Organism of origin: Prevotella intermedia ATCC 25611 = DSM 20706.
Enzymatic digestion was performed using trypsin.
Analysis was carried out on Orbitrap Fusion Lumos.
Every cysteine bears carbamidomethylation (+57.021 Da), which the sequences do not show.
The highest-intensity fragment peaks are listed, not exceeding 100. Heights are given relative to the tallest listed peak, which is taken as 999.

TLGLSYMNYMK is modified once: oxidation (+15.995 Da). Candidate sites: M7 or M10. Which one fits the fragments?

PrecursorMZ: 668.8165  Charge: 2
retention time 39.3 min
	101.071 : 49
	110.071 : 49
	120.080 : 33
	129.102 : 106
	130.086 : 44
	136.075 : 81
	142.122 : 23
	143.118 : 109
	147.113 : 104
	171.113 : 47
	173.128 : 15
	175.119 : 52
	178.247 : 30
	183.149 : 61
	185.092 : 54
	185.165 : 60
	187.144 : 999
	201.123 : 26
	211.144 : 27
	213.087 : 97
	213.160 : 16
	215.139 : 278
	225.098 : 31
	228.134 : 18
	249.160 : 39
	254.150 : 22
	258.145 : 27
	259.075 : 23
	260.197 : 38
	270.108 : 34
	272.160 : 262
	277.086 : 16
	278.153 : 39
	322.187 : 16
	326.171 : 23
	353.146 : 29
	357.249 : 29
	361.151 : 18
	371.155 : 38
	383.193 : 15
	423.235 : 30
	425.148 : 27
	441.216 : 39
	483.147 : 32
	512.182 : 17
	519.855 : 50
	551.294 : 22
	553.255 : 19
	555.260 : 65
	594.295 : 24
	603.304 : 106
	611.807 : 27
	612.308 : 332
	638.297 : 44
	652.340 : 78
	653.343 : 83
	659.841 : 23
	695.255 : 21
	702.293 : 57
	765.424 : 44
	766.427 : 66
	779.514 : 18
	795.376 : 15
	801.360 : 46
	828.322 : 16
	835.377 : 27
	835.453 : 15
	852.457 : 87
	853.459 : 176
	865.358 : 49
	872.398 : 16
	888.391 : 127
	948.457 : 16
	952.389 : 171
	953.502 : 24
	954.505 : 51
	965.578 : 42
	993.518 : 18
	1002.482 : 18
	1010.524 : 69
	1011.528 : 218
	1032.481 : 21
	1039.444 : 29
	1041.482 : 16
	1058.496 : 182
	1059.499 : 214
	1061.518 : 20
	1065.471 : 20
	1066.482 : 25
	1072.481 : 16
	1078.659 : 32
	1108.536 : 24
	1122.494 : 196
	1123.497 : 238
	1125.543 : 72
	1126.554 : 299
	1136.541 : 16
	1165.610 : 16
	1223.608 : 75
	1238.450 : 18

Modification site M7, peptide TLGLSYM[Oxidation]NYMK. Ion evidence (y2 at 278.153, y3 at 441.216 and y4 at 555.260) fits M7, not M10.

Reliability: high, 99%
Explained peaks: y1-H2O = 129.102 | y1-NH3 = 130.086 | immonium Y = 136.075 | y1 = 147.113 | a2 = 187.144 | b2 = 215.139 | b3-H2O = 254.150 | GLS internal = 258.145 | b3 = 272.160 | y2 = 278.153 | YM[Oxidation]N internal = 425.148 | y3 = 441.216 | SYM[Oxidation]N internal = 512.182 | y4 = 555.260 | y5-CH4SO = 638.297 | y5 = 702.293 | y6-CH4SO = 801.360 | y6 = 865.358 | y7-CH4SO = 888.391 | y7 = 952.389 | y9-CH4SO = 1058.496 | y9-CH4SO iso1 = 1059.499 | y8 = 1065.471 | y8 iso1 = 1066.482 | y9 = 1122.494 | y9 iso1 = 1123.497